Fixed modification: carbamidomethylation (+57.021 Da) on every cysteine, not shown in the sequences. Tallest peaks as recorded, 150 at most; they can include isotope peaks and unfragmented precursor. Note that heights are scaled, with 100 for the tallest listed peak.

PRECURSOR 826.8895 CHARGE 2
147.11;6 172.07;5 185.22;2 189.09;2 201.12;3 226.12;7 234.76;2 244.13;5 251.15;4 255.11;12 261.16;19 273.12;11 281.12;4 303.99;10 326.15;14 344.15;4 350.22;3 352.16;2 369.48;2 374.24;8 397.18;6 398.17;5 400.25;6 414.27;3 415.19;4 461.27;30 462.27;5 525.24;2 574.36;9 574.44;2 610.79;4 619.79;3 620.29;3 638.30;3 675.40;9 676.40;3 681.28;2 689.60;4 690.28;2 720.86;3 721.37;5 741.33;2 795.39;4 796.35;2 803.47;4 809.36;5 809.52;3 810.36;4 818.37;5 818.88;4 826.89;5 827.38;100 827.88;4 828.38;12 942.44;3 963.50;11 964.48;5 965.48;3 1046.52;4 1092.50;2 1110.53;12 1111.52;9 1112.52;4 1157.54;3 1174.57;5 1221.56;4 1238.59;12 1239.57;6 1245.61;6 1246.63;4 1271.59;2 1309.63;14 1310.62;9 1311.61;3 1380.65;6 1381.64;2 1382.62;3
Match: GNTAAQM(ox)CQTLSLNK
ID confidence: 99%
Next best: none
PTMs: oxidation on M7
Molecular formula: C65H113N21O25S2
Precursor mass error: -0.8 ppm
Share of listed intensity explained: 49%
Bonds covered: 13 of 14
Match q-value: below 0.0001
Neutral mass: 1651.764 Da
Stretches of unproven order: G1-N2
Matched peaks: 147.11 y1, 172.07 b2, 201.12 LS internal, 244.13 y2-NH3, 255.11 b3-H2O, 261.16 y2, 273.12 b3, 326.15 b4-H2O, 344.15 b4, 374.24 y3, 397.18 b5-H2O, 398.17 b5-NH3, 415.19 b5, 461.27 y4, 462.27 y4 isotope, 525.24 b6-H2O, 574.36 y5, 610.79 y10-H2O++, 619.79 y10++, 620.29 y10++ isotope, 675.40 y6, 676.40 y6 isotope, 690.28 b7, 803.47 y7, 818.37 p-NH3++, 818.88 p-NH3++ isotope, 826.89 p++, 963.50 y8, 1092.50 y9-H2O, 1110.53 y9, 1221.56 y10-NH3, 1238.59 y10, 1309.63 y11, 1380.65 y12, 1381.64 y12 isotope

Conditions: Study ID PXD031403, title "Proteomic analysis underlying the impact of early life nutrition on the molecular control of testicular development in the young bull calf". Sample organism: Bos taurus. Sample conditions: material: testes parenchyma. Peptides were produced with trypsin as the protease. MS2 spectra: HCD, acquired on Q Exactive.